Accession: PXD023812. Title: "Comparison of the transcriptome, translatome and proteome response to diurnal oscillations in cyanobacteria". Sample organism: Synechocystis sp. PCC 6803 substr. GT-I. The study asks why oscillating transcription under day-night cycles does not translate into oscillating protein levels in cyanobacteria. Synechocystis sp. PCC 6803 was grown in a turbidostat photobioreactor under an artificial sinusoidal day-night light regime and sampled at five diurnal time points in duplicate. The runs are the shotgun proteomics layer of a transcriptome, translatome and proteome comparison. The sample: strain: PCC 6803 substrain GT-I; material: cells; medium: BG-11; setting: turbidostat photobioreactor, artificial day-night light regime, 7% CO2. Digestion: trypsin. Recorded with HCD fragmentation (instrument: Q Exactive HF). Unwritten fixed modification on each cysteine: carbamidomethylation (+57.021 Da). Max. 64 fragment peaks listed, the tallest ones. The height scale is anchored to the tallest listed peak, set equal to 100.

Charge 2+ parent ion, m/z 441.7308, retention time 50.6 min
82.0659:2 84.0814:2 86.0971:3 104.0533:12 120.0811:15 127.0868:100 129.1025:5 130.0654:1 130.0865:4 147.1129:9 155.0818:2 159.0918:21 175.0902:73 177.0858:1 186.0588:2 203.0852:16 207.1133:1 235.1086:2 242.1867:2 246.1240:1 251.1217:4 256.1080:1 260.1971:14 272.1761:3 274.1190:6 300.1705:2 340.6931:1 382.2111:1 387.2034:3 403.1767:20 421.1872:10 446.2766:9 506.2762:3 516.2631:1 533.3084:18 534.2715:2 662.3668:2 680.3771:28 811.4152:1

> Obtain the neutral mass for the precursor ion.
M = (m/z − 1.00728) × 2 = 881.447 Da.

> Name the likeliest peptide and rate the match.
AMFSWLK
Match probability: 99%

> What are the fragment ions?
84.0814: K-17 immonium; 86.0971: L/I immonium; 104.0533: M immonium; 120.0811: F immonium; 129.1025: y1-18; 130.0865: y1-17; 147.1129: y1; 159.0918: W immonium; 175.0902: a2; 203.0852: b2; 207.1133: int FS-28; 235.1086: int FS; 242.1867: y2-18; 246.1240: int SW-28; 256.1080: int SW-18; 260.1971: y2; 272.1761: int WL-28; 274.1190: int SW; 300.1705: int WL; 340.6931: y5(2+); 387.2034: int SWL; 403.1767: int FSW-18; 421.1872: int FSW; 446.2766: y3; 533.3084: y4; 534.2715: int FSWL; 662.3668: y5-18; 680.3771: y5; 811.4152: y6

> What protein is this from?
Ketol-acid reductoisomerase (NADP(+)) (ilvC, P29107), residues 323 to 329.

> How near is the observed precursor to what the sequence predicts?
The mass error is +0.1 ppm, as the calculated m/z is 441.7307.

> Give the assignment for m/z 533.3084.
The peak at m/z 533.3084 is assigned to y4, which represents the last 4 residues (SWLK), charge 1+.

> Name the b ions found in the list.
b2.